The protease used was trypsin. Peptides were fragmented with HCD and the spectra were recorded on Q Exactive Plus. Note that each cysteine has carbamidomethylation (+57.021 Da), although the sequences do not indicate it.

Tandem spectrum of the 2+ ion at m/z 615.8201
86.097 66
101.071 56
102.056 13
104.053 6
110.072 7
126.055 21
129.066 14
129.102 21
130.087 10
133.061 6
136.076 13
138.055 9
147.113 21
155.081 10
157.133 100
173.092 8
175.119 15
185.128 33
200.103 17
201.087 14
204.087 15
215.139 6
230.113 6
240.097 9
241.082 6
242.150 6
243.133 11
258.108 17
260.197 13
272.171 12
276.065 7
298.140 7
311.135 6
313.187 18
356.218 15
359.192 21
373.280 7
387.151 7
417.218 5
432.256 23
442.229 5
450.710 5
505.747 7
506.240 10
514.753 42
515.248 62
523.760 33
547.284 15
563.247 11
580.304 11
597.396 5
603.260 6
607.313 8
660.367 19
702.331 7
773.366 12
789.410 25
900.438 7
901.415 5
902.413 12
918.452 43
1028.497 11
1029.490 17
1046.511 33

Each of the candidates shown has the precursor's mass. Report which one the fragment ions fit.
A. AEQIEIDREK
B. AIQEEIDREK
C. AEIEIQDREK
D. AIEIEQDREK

Which one? B, AIQEEIDREK. Matches among the b and y ions: 8 for A, 12 for B, 5 for C and 7 for D.

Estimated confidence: 99%
Identified fragments: 157.133 (a2+); 86.097 (immonium L/I); 515.248 (y8-NH3++); 101.071 (immonium Q); 918.452 (y7+); 514.753 (y8-H2O++); 523.760 (y8++); 185.128 (b2+); 1046.511 (y8+); 789.410 (y6+); 432.256 (y3+); 129.102 (y1-H2O+); 147.113 (y1+); 660.367 (y5+); 313.187 (b3+); 1029.490 (y8-NH3+); 258.108 (int. QE); 547.284 (y4+); 102.056 (immonium E); 243.133 (int. EI); 580.304 (y9++); 1028.497 (y8-H2O+); 130.087 (y1-NH3+); 240.097 (int. QE-H2O); 900.438 (y7-H2O+); 387.151 (int. QEE); 215.139 (int. EI-CO); 242.150 (int. IQ); 230.113 (int. QE-CO); 442.229 (b4+)